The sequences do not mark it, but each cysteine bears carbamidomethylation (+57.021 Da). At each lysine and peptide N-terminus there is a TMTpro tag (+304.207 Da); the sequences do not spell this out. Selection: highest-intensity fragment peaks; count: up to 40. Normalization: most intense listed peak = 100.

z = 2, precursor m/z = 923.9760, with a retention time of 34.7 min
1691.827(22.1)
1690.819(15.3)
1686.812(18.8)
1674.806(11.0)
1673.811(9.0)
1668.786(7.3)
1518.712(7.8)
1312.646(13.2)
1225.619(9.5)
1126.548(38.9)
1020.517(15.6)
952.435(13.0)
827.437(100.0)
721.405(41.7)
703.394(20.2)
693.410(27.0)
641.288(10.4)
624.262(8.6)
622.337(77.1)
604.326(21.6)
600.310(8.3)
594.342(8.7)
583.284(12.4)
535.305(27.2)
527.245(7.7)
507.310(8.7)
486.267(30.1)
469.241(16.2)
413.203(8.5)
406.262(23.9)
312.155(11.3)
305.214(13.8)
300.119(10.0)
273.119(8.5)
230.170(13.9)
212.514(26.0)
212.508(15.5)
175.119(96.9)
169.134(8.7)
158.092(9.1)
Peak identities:
y1+ 175.119
y4+ 486.267
y5+ 600.310
y7+ 827.437
y10+ 1126.548
y11+ 1225.619
y12+ 1312.646
b1+ 406.262
b2+ 535.305
b3+ 622.337
b4+ 721.405
b7+ 1020.517
y1-NH3+ 158.092
y2-NH3+ 273.119
y4-NH3+ 469.241
y5-NH3+ 583.284
b3-H2O+ 604.326
b4-H2O+ 703.394
a2+ 507.310
a3+ 594.342
a4+ 693.410
int(PSD) 300.119
int(PVD) 312.155
int(ESVP) 413.203
int(PSDIN) 527.245
int(PSDINN) 641.288
cleaved tag 305.214
What it could be:
- TESVPSDINNPVDR | high, 99%
Modified residues: only the fixed ones; Monoisotopic mass: 1845.9393 Da; Precursor error: -1.0 ppm; Bonds covered: 8 of 13; Protein match: Kinase suppressor of ras 1 (Ksr1, A0A8I6AAT0); Residues: 392-405; Protein's organism: Rattus norvegicus; Measured neutral mass: 1845.937 Da; Residues whose order the peaks leave open: P5-D7, I8-N9, P11-D13

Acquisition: The sample was sourced from Rattus norvegicus. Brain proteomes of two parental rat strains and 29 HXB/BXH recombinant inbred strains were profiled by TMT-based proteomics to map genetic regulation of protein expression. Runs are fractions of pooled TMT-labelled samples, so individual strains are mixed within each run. The sample: material: whole brain. Protein digestion was performed with trypsin. MS2 spectra: HCD, acquired on Orbitrap Fusion.